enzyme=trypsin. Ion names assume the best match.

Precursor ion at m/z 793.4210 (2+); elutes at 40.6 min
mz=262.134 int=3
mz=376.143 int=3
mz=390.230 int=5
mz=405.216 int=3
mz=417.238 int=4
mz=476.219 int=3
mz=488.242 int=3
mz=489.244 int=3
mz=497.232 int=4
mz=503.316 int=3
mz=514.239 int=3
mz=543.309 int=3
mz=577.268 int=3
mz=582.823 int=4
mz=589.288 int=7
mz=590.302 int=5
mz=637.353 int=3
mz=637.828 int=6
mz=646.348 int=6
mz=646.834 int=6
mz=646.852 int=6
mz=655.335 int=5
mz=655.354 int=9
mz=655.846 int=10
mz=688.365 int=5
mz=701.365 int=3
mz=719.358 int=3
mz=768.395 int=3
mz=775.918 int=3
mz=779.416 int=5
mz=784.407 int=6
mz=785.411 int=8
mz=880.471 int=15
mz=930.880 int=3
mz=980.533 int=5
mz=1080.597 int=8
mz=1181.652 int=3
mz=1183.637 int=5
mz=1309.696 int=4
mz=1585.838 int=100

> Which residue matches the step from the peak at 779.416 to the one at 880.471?
Spacing 101.055 -> threonine (T), residue mass 101.048.

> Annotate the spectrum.
y3 = 390.23 | b3 = 405.22 | b4-H2O = 488.24 | b4-NH3 = 489.24 | y4 = 503.32 | b5-H2O = 589.29 | y11-H2O^2 = 646.35 | y11-NH3^2 = 646.83 | y11-H2O^2 isotope = 646.85 | y11^2 = 655.35 | b6-H2O = 688.37 | y6 = 779.42 | parent-H2O^2 = 784.41 | y7 = 880.47 | y9 = 1080.60 | y10 = 1181.65 | y11 = 1309.70 | parent = 1585.84

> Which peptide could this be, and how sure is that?
  IYQTTVTEFIKDK, probability 99%

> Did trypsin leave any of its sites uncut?
The missed-cleavage count is 1, with no cut after K11.

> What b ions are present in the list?
b3.

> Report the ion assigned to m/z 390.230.
The identity of the m/z 390.230 peak is y3: the last 3 residues (KDK), charge 1+.

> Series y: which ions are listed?
y3, y4, y6, y7, y9, y10 and y11.